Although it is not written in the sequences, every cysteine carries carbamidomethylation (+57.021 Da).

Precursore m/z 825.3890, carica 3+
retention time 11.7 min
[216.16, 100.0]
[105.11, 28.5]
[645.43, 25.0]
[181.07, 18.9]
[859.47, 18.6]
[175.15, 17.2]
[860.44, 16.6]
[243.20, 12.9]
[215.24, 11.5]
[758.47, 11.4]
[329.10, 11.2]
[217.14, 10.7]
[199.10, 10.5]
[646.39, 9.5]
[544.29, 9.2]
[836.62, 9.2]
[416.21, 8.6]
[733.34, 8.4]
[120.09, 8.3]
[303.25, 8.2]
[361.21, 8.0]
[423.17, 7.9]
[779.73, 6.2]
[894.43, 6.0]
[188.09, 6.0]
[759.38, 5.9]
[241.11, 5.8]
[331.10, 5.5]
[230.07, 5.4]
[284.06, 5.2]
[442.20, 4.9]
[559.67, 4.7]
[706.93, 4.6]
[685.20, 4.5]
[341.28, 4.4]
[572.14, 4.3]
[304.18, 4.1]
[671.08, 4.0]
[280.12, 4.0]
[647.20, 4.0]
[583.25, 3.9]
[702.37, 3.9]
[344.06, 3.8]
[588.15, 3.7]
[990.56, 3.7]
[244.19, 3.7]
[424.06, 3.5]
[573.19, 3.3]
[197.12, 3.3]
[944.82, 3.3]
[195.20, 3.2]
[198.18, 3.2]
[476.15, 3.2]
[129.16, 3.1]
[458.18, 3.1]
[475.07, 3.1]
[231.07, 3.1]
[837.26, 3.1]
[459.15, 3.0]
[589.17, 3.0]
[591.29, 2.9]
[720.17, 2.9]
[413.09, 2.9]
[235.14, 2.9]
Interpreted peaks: 175.15 [y1], 303.25 [y2], 416.21 [y3], 544.29 [y4], 645.43 [y5], 758.47 [y6], 859.47 [y7], 990.56 [y8], 836.62 [y14++], 216.16 [b2], 329.10 [b3], 458.18 [b4], 199.10 [b2-NH3], 188.09 [a2], 120.09 [imm(F)], 646.39 [y5 M+1], 759.38 [y6 M+1]
Peptide: SQIEETDNMDFSSMTLTQIKR
Reliability: 99%
Monoisotopic mass: 2473.1465 Da
Explained intensity: 49%
Backbone bonds with an ion: 12 of 20
Order not fixed by the main ion series: S1-Q2, E5-D7, N8-S13

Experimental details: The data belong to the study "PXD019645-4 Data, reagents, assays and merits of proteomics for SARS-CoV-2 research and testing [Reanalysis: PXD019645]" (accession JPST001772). Digestion was done with trypsin. The experiment used Orbitrap Fusion Lumos as its mass spectrometer. The fragment scans are low resolution (about ±0.5 m/z).